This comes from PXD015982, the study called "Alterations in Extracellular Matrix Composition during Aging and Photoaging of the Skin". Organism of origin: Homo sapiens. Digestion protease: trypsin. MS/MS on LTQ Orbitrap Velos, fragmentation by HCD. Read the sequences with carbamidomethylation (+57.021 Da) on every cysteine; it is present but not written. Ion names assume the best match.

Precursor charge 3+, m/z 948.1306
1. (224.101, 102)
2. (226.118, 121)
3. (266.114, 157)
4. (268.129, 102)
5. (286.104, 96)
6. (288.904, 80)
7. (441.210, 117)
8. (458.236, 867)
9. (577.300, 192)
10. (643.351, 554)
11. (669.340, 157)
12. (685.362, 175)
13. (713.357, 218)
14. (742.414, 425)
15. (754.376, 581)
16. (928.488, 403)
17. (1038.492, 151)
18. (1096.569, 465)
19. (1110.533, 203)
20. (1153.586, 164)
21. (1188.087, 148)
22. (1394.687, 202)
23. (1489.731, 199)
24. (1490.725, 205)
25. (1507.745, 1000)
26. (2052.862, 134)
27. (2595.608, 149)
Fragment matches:
  226.12 int GPA
  268.13 int GPP(+15.99)
  441.21 y4-NH3
  458.24 y4
  577.30 y12²⁺
  643.35 y6
  669.34 y14²⁺
  742.41 y7
  754.38 y16²⁺
  928.49 y9
  1096.57 y11
  1153.59 y12
  1394.69 y15
  1489.73 y16-H2O
  1490.73 y16-NH3
  1507.75 y16
What it could be:
  GEQGPPGPP(+15.99)GFQGLP(+15.99)GPSGPAGEVGKPGER - doubtful
  GEQGPP(+15.99)GPPGFQGLP(+15.99)GPSGPAGEVGKPGER - doubtful
Measured neutral mass: 2841.370 Da